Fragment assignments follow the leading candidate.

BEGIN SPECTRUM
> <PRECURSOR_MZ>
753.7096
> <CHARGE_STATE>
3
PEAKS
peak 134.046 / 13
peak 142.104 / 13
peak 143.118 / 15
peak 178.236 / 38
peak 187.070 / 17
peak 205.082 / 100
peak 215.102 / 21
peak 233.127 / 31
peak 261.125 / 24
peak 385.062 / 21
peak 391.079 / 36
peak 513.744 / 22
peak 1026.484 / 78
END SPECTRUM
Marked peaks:
  187.070 y_2-H2O
  205.082 y_2
  215.102 int VD
  233.127 int PY-CO
  261.125 int PY
  1026.484 b_12
Candidate: LADANEGGVAAGLGALDSPYLVDA, probability 0.60; alternatively another sequence or form, probability 0.40

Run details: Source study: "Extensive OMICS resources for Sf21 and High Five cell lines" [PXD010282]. Species in the dataset: Spodoptera frugiperda and Trichoplusia ni. For digestion, trypsin was used. Fragment m/z values are singly charged equivalents where a charge could be assigned, and as recorded otherwise.